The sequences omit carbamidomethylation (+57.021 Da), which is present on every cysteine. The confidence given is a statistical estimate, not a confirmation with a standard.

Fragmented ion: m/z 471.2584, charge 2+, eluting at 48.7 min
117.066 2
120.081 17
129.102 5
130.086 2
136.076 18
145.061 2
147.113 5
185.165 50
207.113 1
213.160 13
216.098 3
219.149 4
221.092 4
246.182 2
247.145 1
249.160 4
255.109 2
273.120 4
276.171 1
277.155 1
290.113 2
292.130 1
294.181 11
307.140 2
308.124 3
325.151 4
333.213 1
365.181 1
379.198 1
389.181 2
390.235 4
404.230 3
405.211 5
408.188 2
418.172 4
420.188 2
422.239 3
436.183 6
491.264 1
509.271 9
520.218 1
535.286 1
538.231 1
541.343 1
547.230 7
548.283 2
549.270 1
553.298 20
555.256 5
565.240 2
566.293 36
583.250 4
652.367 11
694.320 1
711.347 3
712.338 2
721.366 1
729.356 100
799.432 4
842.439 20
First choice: VLYGSQFK
Estimated confidence: near certain
Lower-ranked matches: -
Modified residues: none
Chemical formula: C45H68N10O12
Precursor error: +0.5 ppm
Measured neutral mass: 940.502 Da
Peak annotations:
117.066 int(GS-CO)
120.081 imm F
129.102 y_1-H2O
130.086 y_1-NH3
136.076 imm Y
145.061 int(GS)
147.113 y_1
185.165 a_2
213.160 b_2
216.098 int(SQ)
221.092 int(YG)
255.109 int(GSQ-H2O)
273.120 int(GSQ)
276.171 y_2-H2O
277.155 y_2-NH3
290.113 int(YGS-H2O)
294.181 y_2
308.124 int(YGS)
365.181 y_6++
404.230 y_3-H2O
405.211 y_3-NH3
420.188 int(GSQF)
422.239 y_3
436.183 int(YGSQ)
491.264 y_4-H2O
509.271 y_4
548.283 y_5-H2O
549.270 y_5-NH3
566.293 y_5
711.347 y_6-H2O
729.356 y_6
842.439 y_7

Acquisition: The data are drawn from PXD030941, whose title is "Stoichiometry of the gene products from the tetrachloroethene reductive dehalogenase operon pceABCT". enzyme=trypsin. Spectra from Orbitrap Exploris 480.